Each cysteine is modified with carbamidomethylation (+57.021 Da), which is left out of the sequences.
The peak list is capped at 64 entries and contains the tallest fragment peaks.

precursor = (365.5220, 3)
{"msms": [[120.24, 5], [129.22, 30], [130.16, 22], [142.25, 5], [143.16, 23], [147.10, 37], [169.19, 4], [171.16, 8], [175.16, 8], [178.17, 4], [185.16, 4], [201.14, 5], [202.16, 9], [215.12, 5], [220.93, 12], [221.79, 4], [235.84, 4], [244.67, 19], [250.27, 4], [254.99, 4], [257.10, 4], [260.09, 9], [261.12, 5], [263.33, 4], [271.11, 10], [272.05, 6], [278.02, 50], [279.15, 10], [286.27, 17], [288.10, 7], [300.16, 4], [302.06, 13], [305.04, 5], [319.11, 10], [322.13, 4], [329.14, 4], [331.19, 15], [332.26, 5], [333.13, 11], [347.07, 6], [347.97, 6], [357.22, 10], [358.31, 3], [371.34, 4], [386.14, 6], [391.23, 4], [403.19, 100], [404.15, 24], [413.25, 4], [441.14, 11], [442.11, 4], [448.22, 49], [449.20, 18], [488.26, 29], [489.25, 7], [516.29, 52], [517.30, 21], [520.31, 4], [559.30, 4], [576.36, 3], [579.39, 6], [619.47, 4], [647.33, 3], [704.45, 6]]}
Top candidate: MRDLMGIMK
Chance of being right: 99%
PTMs: none
Calculated mass: 1093.5446 Da
Mass error: -0.4 ppm
Bond coverage: 7 of 8
Fragment ions:
147.10 → y1
202.16 → b3^2
260.09 → y2-H2O or a2
271.11 → b2-NH3
278.02 → y2
288.10 → b2
386.14 → b3-NH3
391.23 → y3
403.19 → b3
448.22 → y4
449.20 → y4+i
516.29 → b4
517.30 → b4+i
579.39 → y5
647.33 → b5
704.45 → b6

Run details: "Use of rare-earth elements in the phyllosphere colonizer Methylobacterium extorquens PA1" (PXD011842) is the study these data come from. Sample source (organism): Methylorubrum extorquens PA1. Sample details: strain: PA1; material: bacterial cells. Protease: trypsin. Instrument: Orbitrap Fusion; fragmentation: HCD. Fragment tolerance: 0.5 m/z.